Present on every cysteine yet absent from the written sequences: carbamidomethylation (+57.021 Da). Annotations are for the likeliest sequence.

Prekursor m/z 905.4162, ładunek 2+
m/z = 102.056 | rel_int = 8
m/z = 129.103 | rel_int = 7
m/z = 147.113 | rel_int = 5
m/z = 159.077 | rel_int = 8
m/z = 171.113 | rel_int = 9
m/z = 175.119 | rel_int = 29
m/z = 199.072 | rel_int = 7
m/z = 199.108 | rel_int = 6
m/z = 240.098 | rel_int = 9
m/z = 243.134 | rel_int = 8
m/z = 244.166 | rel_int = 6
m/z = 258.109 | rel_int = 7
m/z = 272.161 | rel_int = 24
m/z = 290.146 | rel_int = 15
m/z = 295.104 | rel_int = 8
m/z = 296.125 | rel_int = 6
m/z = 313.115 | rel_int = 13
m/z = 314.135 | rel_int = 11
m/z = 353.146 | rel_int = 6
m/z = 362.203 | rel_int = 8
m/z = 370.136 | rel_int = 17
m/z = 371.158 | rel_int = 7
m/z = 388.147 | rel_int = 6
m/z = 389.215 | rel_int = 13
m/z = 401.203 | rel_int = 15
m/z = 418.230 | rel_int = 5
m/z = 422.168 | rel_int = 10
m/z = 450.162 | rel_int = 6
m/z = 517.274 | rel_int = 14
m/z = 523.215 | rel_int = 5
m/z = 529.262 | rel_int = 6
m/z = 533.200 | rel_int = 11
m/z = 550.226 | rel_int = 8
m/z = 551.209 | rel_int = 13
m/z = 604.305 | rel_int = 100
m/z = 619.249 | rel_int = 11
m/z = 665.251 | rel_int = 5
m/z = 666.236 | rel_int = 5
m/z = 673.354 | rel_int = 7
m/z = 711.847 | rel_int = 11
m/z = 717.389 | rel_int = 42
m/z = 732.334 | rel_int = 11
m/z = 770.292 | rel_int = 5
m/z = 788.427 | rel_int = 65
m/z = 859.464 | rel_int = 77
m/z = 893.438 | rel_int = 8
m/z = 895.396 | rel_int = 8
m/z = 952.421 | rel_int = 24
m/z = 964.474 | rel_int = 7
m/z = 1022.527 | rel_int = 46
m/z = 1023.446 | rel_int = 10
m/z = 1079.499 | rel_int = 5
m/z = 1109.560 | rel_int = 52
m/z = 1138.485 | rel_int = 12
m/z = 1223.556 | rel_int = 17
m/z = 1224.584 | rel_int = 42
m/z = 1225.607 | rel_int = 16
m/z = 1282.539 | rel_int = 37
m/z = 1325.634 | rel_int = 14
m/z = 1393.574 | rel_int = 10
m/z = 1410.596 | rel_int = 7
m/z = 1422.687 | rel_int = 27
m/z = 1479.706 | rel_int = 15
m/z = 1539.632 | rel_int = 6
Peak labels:
102.056	a1+
171.113	internal-PT-CO
175.119	y1+
199.072	b2-H2O+
199.108	internal-PT
272.161	internal-AIS
290.146	y2+
296.125	internal-PTD-H2O
313.115	b3-H2O+
314.135	internal-PTD
370.136	b4-H2O+
371.158	internal-GPTD
388.147	b4+
389.215	y3+
517.274	y4+
604.305	y5+
711.847	y13++
717.389	y6+
770.292	b8-H2O+
788.427	y7+
859.464	y8+
1022.527	y9+
1109.560	y10+
1224.584	y11+
1325.634	y12+
1422.687	y13+
1479.706	y14+
Sequence: ESNGPTDSYAAISQVDR
Confidence: firm, 99%
Formula: C74H116N22O31
Theoretical neutral mass: 1808.8177 Da
Precursor error: +0.1 ppm
Explained intensity: 65%
Cleavages seen: 14 of 16
Order taken from the database: E1-N3

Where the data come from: Sample origin: Homo sapiens. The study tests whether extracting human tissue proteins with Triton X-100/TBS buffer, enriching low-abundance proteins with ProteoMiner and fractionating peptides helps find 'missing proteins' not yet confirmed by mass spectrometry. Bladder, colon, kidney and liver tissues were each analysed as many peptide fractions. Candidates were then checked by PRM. Spectra were acquired by HCD fragmentation.